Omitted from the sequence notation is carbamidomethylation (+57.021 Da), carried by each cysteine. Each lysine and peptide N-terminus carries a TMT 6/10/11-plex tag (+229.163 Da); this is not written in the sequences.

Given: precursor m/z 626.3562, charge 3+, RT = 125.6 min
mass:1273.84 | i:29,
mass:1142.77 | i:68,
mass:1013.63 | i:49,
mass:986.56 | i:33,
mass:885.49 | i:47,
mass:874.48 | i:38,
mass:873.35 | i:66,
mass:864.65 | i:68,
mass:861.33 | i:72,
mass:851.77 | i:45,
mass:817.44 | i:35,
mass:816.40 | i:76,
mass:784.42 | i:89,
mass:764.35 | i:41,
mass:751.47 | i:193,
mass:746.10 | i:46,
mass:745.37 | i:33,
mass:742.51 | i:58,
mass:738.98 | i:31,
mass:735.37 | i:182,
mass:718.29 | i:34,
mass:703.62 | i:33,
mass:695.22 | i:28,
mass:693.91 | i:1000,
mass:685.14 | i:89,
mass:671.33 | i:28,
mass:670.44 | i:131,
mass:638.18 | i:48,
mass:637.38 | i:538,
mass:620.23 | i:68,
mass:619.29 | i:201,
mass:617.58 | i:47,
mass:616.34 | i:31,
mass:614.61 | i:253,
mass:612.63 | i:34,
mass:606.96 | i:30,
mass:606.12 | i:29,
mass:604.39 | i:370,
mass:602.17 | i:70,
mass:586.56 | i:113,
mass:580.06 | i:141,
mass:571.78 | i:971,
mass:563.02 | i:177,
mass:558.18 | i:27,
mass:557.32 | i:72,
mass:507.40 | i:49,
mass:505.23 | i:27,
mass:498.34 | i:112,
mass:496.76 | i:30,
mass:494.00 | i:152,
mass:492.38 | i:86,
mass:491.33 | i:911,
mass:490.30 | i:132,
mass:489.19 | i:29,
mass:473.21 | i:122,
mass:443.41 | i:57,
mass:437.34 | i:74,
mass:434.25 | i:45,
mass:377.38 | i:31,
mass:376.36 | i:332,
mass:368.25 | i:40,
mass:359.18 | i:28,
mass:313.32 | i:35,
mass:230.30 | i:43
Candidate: LDVINTQEMLDK
Confidence in the match: confident
PTMs: only the fixed ones; Molecular formula: C76[13C]8H143N17[15N]2O26S; Calculated mass: 1876.0381 Da; Mass error: +4.6 ppm; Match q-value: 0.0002; Source protein: RNA helicase (PAPYR_7785, A0ABQ8UFG0); Location: 1115-1126; Taxon: Paratrimastix pyriformis
Ions assigned: y1 376.36 | y2 491.33 | y3 604.39 | y4 735.37 | y4^2 368.25 | y6^2 496.76 | b3 557.32 | b4 670.44 | b5 784.42 | b6 885.49 | b6^2 443.41 | b7 1013.63 | b7^2 507.40 | b8 1142.77 | b8^2 571.78 | b9^2 637.38 | b10^2 693.91 | b11^2 751.47 | y2-H2O 473.21 | b6-H2O^2 434.25 | b7-H2O^2 498.34 | b8-H2O^2 563.02 | b10-H2O^2 685.14 | b11-H2O^2 742.51 | y1 iso1 377.38 | y2 iso1 492.38 | b3 iso1 558.18 | b4 iso1 671.33

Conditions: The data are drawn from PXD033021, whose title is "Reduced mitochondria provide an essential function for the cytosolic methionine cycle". The sample was sourced from Paratrimastix pyriformis. Sample conditions: material: cells; tmt channels: differential centrifugation subcellular fractions (LOPIT). Cleaved with trypsin. The fragmentation method was CID, and the measurements were made on Orbitrap Fusion. Expect fragment mass errors of up to 0.5 m/z.